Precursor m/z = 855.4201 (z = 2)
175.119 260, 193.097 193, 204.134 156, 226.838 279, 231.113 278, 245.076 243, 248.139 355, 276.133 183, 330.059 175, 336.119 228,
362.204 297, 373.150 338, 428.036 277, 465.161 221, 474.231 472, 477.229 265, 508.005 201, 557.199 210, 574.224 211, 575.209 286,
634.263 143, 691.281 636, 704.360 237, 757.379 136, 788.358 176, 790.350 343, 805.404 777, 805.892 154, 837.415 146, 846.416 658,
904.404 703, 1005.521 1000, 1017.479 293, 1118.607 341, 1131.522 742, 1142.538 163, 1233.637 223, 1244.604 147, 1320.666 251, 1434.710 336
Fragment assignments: 204.134 = y2; 248.139 = a2; 276.133 = b2; 362.204 = y4; 373.150 = b3-NH3; 477.229 = y5; 574.224 = b5-H2O; 575.209 = b5-NH3; 704.360 = y7; 788.358 = b7-H2O; 805.404 = y8; 846.416 = precursor-H2O++; 1005.521 = y10; 1118.607 = y11; 1233.637 = y12; 1320.666 = y13; 1434.710 = y14
First choice: QFNSDITVTNLDGTGK
Estimated probability: 99%
Modified residues: none | Elemental formula: C72H116N20O28 | Calculated mass: 1708.8268 Da | Precursor error: -0.7 ppm | Bond coverage: 10 of 15 | Neutral mass: 1708.826 Da | Residues the ladder does not order: Q1-F2, T7-V8, N10-L11, G13-T14, G15-K16

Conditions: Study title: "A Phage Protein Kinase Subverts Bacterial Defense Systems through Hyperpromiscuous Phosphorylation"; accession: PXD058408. The sample under study is from Escherichia coli. Experimental condition: material: cells. Proteins were digested with trypsin. Note that fragmentation was by HCD.